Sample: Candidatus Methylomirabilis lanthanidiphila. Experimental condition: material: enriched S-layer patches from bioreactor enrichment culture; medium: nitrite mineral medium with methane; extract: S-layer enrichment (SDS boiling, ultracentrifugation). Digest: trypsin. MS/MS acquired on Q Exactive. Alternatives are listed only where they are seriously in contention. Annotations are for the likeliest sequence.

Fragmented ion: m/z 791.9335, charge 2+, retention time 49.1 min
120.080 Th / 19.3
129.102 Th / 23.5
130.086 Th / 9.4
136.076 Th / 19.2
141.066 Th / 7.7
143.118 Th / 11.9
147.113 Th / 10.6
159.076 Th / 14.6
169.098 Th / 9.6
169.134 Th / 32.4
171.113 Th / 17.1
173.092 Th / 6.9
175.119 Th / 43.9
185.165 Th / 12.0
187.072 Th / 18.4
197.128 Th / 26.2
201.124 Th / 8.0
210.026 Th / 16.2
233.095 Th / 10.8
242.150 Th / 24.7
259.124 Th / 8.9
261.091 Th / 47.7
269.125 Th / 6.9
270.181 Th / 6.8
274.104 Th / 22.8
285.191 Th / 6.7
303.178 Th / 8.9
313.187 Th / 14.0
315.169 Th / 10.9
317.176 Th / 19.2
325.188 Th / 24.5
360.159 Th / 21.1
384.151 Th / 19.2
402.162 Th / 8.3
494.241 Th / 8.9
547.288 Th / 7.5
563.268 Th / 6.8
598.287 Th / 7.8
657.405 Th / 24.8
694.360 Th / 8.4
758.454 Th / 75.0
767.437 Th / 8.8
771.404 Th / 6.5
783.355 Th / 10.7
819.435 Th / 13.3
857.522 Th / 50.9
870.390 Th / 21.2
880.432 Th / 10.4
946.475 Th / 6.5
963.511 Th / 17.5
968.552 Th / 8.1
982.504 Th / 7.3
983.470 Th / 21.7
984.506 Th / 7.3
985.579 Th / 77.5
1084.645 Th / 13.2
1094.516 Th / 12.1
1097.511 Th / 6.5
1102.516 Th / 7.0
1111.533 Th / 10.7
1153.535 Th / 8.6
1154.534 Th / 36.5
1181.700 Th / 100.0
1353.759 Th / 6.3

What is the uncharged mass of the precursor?
1581.852 Da, where the mass equals 2 times (m/z − 1.00728).

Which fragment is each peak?
m/z 1181.700: y12
m/z 985.579: y10
m/z 758.454: y8
m/z 857.522: y9
m/z 175.119: y1
m/z 169.134: int. PV-CO
m/z 197.128: int. PV
m/z 657.405: y7
m/z 242.150: int. GLA
m/z 325.188: int. PVQ
m/z 274.104: int. TGD
m/z 384.151: b5-H2O
m/z 171.113: int. GL
m/z 159.076: int. TG
m/z 313.187: int. ALGA
m/z 1084.645: y11
m/z 143.118: int. GL-CO
m/z 303.178: y3
m/z 402.162: b5
m/z 968.552: y10-NH3
m/z 201.124: int. VT
m/z 598.287: b7
m/z 141.066: int. TG-H2O
m/z 269.125: b4-H2O
m/z 173.092: int. AT
m/z 1353.759: y14

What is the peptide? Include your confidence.
GATGDPVQVTGLALGAR, probability 0.99

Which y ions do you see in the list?
y1, y3, y7, y8, y9, y10, y11, y12 and y14.

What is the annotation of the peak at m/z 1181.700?
The signal at m/z 1181.700 is annotated y12: the last 12 residues (PVQVTGLALGAR), charge 1+.

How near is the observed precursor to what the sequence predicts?
The error is +3.1 ppm, given a calculated m/z of 791.9310.

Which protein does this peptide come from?
IPTL-CTERM protein sorting domain-containing protein (MELA_00855, A0A564ZIL9), residues 56 to 72.